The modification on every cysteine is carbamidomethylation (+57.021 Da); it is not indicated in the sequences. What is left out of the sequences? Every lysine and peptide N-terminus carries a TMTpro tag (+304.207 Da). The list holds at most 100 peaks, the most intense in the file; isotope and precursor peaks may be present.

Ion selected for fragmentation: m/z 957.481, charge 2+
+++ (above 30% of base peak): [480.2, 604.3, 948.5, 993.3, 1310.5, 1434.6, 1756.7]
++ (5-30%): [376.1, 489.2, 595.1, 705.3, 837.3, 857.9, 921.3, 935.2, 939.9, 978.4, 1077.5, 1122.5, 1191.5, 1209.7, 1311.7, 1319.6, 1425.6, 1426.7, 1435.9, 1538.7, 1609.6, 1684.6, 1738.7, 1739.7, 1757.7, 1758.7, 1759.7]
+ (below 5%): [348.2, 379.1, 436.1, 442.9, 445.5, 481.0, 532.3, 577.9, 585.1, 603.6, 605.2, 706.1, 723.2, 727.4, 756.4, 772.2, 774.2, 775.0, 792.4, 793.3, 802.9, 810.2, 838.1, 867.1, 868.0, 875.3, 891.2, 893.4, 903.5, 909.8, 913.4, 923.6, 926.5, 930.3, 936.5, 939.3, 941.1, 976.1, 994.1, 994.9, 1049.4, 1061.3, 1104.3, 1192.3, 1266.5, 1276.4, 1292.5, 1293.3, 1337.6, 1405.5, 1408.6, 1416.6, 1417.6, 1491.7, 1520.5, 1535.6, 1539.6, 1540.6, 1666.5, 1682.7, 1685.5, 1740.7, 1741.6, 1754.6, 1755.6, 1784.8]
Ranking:
  ALDTSEGVNQDTFGR: 0.99
PTMs: only the fixed ones; Molecular formula: C74[13C]7H129N21[15N]2O30; Calculated monoisotopic mass: 1912.9451 Da; Matched intensity: 61%; Bonds covered: 14 of 14; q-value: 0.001; Protein match: Collagen alpha-3(VI) chain (COL6A3, P12111); Protein positions: 2406-2420; Specificity: one end was not made by the enzyme; Order not fixed by the main ion series: none
Fragment assignments: 379.1: y3; 480.2: y4; 595.1: y5; 723.2: y6; 837.3: y7; 993.3: y9; 1122.5: y10; 1310.5: y12; 1425.6: y13; 1538.7: y14; 376.1: b1; 489.2: b2; 604.3: b3; 705.3: b4; 792.4: b5; 921.3: b6; 978.4: b7; 1077.5: b8; 1191.5: b9; 1319.6: b10; 1434.6: b11; 1535.6: b12; 1682.7: b13; 1739.7: b14; 1292.5: y12-H2O; 1408.6: y13-NH3; 903.5: b6-H2O; 1416.6: b11-H2O; 1417.6: b11-NH3; 893.4: a6; 948.5: p-H2O++; 481.0: y4 M+1; 793.3: b5 M+1; 1293.3: y12-H2O M+1; 1311.7: y12 M+1; 1426.7: y13 M+1; 1539.6: y14 M+1; 1740.7: b14 M+1

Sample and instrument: Species of origin: Homo sapiens. The digesting enzyme was trypsin. Instrument used: Orbitrap Fusion Lumos. Fragmentation used: CID. Expect fragment mass errors of up to 0.5 m/z.